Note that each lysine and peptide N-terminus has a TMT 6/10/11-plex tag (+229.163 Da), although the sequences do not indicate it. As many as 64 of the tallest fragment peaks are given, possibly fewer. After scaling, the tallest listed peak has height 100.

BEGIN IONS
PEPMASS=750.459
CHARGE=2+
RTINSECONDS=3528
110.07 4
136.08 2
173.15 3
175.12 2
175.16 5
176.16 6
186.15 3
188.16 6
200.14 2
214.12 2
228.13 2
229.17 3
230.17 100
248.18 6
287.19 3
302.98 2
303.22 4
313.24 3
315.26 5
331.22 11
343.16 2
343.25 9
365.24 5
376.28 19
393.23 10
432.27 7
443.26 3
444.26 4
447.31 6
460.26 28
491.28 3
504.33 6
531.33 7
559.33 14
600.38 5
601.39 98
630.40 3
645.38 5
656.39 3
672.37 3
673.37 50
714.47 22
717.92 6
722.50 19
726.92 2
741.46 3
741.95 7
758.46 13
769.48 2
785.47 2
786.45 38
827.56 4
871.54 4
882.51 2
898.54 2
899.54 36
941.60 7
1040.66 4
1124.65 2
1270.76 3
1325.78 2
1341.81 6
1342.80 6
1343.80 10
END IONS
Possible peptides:
1) TEVNILPGAK | 0.99
Calculated mass: 1498.9125 Da
Measured neutral mass: 1498.903 Da
Assigned peaks: 230.17 is cleaved tag; 601.39 is y4; 673.37 is b4; 786.45 is b5; 899.54 is b6; 460.26 is b2; 714.47 is y5; 376.28 is y1; 559.33 is b3; 758.46 is a5; 331.22 is b1; 741.95 is precursor-NH3++; 432.27 is a2; 531.33 is a3; 941.60 is y7; 504.33 is y3; 447.31 is y2; 645.38 is a4; 303.22 is a1; 827.56 is y6; 871.54 is a6; 1040.66 is y8; 741.46 is precursor-H2O++; 343.16 is internal EVN; 228.13 is internal NI; 1124.65 is b9; 882.51 is b6-NH3; 200.14 is internal NI-CO; 214.12 is internal VN

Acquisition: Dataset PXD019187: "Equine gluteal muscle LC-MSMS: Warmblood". Sample from Equus caballus. Recorded for this sample: strain: Warmblood; material: gluteus medius muscle; mixed groups: myofibrillar myopathy and control horses in one TMT10 set; extract: RIPA buffer protein extract, tryptic peptides. Digest: trypsin. The spectra were recorded on Q Exactive HF.